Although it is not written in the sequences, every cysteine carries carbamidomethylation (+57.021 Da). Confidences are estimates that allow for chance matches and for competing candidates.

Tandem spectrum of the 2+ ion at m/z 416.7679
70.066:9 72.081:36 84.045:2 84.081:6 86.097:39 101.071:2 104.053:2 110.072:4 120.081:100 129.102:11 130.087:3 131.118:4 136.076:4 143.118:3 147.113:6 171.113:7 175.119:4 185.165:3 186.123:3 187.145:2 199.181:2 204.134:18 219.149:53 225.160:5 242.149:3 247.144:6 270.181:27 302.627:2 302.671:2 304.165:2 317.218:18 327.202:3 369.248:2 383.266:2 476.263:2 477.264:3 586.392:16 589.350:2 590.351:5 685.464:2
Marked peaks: 147.113 y1 +K | 204.134 y2 +G | 317.218 y3 +I | 586.392 y6 +GLV | 685.464 y7 +V | 247.144 b2 +FV | 304.165 b3 +G | 129.102 y1-H2O | 130.087 y1-NH3 | 186.123 y2-H2O | 219.149 a2 | 143.118 internal-GL-CO | 171.113 internal-GL | 270.181 internal-VGL | 369.248 internal-VGLV | 383.266 internal-GLVI | 72.081 imm(V) | 84.081 imm(K-NH3) | 86.097 imm(L/I) | 120.081 imm(F)
Putative IDs:
1) FVGLVIGK	secure, 99%
Mods: none
Chemical formula: C41H69N9O9
Theoretical neutral mass: 831.5218 Da
Precursor error: -0.7 ppm
Bond coverage: 6 of 7
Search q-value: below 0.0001
Organism: Echinococcus multilocularis
Measured neutral mass: 831.521 Da
Residues the ladder does not order: L4-V5

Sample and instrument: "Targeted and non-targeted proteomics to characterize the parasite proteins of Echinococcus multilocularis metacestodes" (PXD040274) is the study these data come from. Source species: Echinococcus multilocularis. The sample: material: metacestode vesicle tissue; method: nanoLC C18, Q Exactive, data-dependent label-free. Peptides were generated by digestion with trypsin. Fragmented using HCD.